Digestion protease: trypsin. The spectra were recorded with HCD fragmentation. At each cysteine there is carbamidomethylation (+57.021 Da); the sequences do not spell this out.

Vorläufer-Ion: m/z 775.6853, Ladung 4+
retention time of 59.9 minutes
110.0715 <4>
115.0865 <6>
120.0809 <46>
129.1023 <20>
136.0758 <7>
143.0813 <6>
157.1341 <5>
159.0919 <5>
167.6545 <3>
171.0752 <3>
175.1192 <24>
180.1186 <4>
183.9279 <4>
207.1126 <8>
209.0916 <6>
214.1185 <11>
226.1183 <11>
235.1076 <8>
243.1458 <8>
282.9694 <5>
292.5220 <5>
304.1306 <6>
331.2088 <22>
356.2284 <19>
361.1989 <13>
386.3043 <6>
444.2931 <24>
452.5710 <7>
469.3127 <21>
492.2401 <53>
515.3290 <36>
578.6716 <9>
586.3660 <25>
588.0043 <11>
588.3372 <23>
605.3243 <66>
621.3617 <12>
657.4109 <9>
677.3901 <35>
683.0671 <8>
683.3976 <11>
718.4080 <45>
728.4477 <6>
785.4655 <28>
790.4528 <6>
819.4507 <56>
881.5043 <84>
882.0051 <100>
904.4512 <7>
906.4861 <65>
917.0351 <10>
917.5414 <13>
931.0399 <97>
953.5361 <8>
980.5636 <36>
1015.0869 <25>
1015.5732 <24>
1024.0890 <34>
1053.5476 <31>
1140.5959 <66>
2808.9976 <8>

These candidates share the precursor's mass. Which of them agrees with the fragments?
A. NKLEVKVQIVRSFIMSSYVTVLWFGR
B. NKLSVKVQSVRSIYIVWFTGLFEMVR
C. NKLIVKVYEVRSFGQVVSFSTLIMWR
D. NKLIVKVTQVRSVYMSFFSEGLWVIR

C = NKLIVKVYEVRSFGQVVSFSTLIMWR.

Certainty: 99%
Peak identities:
882.01: b15++ isotope
931.04: b16++
881.50: b15++
605.32: y4
1140.60: y9
906.49: y7
819.45: y6
492.24: y3
120.08: imm(F)
718.41: y5
980.56: b17++
1024.09: b18++
1053.55: y8
1015.09: b18-H2O++
1015.57: b18-NH3++
175.12: y1
469.31: b4
356.23: b3
361.20: y2
226.12: b2-NH3
683.40: b18+++ isotope
588.00: b15+++
235.11: internal SF
207.11: internal SF-CO
243.15: b2
683.07: b18+++
136.08: imm(Y)
159.09: imm(W)